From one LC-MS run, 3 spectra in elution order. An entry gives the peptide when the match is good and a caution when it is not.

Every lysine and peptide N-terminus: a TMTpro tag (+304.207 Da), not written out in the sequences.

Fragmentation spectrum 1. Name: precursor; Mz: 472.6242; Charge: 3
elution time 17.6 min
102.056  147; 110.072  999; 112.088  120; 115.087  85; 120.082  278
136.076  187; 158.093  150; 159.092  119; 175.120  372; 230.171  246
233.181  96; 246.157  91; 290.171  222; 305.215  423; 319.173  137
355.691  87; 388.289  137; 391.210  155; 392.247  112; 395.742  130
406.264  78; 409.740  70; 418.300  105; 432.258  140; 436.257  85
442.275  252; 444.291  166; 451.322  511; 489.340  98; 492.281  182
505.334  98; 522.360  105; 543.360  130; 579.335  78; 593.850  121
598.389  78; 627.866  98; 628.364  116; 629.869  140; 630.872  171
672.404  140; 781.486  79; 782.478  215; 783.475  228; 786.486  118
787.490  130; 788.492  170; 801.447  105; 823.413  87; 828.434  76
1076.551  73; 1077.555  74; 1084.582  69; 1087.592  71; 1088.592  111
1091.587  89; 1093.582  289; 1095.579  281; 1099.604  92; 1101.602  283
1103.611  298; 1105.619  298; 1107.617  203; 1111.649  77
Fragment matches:
451.322  y1
598.389  y2
418.300  b1
489.340  b2
102.056  imm E
120.082  imm F
305.215  cleaved tag
ID: LAAEEFK [0.25]
Observed mass: 1414.851 Da

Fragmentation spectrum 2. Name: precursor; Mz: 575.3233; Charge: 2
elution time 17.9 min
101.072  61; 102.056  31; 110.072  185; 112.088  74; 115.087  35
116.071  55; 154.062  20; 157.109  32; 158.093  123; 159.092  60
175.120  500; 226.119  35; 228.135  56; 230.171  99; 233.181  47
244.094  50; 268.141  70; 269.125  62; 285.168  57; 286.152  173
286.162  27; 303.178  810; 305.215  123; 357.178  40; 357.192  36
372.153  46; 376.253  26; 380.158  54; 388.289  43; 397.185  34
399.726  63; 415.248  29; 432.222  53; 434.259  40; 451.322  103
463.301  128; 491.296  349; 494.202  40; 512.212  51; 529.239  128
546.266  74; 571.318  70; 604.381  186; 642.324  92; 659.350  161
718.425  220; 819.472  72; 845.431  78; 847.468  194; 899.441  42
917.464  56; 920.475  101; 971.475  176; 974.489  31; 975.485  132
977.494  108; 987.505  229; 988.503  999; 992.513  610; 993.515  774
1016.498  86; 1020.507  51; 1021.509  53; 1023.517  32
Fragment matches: -
ID: no peptide assigned
Observed mass: 1148.632 Da

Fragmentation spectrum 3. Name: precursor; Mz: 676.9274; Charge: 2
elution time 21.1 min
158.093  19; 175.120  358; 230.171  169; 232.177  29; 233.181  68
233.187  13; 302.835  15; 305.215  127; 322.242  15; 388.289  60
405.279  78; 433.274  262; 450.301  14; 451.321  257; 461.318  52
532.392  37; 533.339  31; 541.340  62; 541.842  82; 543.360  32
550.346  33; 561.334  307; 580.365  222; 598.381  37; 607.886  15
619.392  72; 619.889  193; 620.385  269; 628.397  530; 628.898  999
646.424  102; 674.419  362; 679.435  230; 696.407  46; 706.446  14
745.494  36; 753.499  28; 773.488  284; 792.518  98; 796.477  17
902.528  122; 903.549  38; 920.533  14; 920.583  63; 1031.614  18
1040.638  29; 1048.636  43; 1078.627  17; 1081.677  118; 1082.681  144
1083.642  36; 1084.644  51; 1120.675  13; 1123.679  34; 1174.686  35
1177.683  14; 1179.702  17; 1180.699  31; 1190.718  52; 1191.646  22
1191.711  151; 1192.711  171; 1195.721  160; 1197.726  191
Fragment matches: -
ID: unidentified
Observed mass: 1351.840 Da

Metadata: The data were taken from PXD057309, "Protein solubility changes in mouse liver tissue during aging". Derived from Mus musculus. Liver fractions run on short gels, in-gel trypsin digestion, TMT 18-plex labelling, pooled, basic pH reverse-phase offline fractionation, nano C18 acidic LC-MS/MS (90 min) in data-dependent HCD mode. The proteins had been digested by trypsin. How were the spectra acquired? On Orbitrap Exploris 480, using HCD.